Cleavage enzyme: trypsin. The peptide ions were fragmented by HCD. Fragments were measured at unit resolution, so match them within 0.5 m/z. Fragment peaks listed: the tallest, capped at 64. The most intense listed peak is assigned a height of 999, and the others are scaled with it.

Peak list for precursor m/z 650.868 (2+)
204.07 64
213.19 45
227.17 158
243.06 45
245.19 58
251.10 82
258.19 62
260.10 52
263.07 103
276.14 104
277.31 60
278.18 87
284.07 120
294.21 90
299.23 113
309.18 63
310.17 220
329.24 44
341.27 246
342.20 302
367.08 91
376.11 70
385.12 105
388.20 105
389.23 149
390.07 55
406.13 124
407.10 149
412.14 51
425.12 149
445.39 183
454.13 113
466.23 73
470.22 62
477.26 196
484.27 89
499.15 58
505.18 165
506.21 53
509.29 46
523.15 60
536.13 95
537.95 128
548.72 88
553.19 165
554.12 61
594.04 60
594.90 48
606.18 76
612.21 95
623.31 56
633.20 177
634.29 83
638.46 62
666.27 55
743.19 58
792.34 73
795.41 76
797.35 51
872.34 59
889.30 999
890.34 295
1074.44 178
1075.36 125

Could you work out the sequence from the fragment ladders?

The precursor ion (m/z 650.868, charge 2+) has a neutral mass of 1299.721 Da.

We read the y series from the C-terminus, starting from water plus a proton (19.018):
y2 278.18: +259.16 = a gap (could be C(+57.02) + V, or K/Q + M, in either order)
y3 406.13: +127.95 = K/Q
y4 505.18: +99.05 = V
y5 606.18: +101.00 = T
y 792.34: +186.16 = a gap (could be W, or A + D, or E + G, or S + V, in either order)
y 889.30: +96.96 = P
y 1074.44: +185.14 = a gap (could be A + N, or G + K/Q, in either order)
Gap between the last y ion and the whole peptide (MH+): 226.29 = a gap (could be E + P, or L/I + L/I, in either order)

b-ion series, N-terminus onward, starting at 1.007 (a proton):
b2 227.17: +226.16 = a gap (could be E + P, or L/I + L/I, in either order)
b3 284.07: +56.90 = G
b4 412.14: +128.07 = K/Q
b5 509.29: +97.15 = P

What the steps support is {226.16}G(K/Q)P{186.16}TV(K/Q){259.16}; they leave the rest open.

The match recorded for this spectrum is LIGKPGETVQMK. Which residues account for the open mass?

LI accounts for the 226.16 gap (calc. 226.168).
GE accounts for the 186.16 gap (calc. 186.064).
MK accounts for the 259.16 gap (calc. 259.135).
Peptide mass: 1299.722 Da (calculated).

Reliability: 99%
Matched peaks: y2 278.18 | y3 406.13 | y4 505.18 | y5 606.18 | y7 792.34 | y8 889.30 | y8(2+) 445.39 | y10 1074.44 | y10(2+) 537.95 | b2 227.17 | b3 284.07 | b4 412.14 | b5 509.29 | y2-H2O 260.10 | y8-NH3 872.34 | y4 isotope 506.21 | y8 isotope 890.34 | y10 isotope 1075.36